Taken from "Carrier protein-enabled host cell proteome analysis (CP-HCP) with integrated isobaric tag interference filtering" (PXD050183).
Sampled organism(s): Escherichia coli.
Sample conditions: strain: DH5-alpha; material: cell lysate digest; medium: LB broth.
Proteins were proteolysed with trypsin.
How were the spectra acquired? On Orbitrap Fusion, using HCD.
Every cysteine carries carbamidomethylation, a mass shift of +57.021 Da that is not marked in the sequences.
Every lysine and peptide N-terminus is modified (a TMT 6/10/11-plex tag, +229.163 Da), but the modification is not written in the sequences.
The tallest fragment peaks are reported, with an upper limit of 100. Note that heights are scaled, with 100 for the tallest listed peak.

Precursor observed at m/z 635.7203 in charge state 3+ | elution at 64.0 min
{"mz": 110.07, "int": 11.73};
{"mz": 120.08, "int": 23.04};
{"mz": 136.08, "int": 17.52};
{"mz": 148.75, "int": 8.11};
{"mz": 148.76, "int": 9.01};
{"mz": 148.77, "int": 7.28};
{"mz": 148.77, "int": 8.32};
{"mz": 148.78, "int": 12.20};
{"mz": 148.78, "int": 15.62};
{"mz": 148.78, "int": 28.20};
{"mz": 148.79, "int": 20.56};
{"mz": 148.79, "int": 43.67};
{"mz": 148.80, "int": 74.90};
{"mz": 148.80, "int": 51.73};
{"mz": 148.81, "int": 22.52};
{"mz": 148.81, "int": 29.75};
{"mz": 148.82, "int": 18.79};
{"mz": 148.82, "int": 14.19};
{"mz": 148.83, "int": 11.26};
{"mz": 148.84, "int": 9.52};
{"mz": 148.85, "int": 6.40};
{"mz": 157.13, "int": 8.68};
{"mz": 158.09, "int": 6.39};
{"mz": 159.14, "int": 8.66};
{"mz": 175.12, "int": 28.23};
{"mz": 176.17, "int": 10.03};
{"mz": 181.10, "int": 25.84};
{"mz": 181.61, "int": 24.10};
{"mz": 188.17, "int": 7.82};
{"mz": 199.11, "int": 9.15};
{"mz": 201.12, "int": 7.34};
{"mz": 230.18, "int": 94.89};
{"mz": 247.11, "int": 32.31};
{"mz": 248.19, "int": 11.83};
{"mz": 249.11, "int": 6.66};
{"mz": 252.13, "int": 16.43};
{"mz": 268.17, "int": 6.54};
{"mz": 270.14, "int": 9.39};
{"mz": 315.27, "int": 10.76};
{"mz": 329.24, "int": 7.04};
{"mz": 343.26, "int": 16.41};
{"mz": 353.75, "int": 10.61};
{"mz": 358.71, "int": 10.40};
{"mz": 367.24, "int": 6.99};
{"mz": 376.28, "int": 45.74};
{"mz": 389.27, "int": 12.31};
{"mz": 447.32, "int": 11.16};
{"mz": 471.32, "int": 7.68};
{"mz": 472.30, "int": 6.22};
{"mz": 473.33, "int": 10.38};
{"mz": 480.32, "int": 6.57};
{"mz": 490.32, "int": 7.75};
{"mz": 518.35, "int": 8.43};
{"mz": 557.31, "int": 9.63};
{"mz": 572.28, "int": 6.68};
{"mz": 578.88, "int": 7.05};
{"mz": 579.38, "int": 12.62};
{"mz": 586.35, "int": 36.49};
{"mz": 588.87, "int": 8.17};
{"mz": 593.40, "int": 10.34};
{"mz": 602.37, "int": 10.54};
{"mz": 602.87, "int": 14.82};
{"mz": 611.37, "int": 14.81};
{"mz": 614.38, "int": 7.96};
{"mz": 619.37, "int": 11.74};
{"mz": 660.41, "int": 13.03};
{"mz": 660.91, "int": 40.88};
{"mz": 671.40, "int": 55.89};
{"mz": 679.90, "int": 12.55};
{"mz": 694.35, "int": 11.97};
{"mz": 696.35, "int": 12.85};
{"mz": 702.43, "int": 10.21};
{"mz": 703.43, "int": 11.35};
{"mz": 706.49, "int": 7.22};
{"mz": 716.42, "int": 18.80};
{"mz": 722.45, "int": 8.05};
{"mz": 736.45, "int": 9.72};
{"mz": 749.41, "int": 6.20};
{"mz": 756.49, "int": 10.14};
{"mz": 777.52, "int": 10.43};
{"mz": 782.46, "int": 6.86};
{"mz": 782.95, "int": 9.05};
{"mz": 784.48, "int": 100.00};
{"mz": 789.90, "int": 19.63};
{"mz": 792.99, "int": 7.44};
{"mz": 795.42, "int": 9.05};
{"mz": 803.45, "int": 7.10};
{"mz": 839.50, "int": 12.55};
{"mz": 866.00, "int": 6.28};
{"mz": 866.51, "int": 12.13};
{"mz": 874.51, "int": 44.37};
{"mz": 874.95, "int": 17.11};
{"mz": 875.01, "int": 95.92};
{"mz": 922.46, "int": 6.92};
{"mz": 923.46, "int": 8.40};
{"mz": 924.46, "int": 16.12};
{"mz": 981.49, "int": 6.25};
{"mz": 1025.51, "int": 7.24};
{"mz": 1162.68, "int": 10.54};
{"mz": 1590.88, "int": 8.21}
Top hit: IQDYPKPGILFR (moderate, 65%)
Neutral mass: 1904.139 Da
Fragment matches: 120.08 -> F immonium, 136.08 -> Y immonium, 158.09 -> y1-17, 175.12 -> y1, 315.27 -> a1, 343.26 -> b1, 471.32 -> b2, 578.88 -> y8^2, 586.35 -> b3, 602.37 -> b6^2, 602.87 -> b6^2 iso1, 660.41 -> y9^2, 702.43 -> y6, 749.41 -> b4, 866.00 -> b11^2, 866.51 -> b11^2 iso1